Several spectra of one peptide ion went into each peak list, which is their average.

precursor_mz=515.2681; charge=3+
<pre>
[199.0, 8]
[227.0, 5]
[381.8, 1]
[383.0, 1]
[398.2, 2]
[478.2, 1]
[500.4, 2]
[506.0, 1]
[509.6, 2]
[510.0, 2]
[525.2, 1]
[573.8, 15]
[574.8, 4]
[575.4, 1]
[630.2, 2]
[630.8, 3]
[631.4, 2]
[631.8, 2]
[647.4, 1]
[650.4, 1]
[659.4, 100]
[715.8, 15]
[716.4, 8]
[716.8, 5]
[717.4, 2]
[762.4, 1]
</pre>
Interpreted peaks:
  199.0 a2
  227.0 b2
  573.8 y10++
  630.2 y5-NH3
  630.8 y11++
  659.4 y12++
  715.8 y13++
Putative peptide: ILGNPTADDMVNKR (very strong, 99%)
Theoretical neutral mass: 1542.7824 Da
Explained intensity: 79%

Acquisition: Sampled organism(s): Danio rerio. Fragmented using CID. MS2 resolution: low (0.5 m/z tolerance).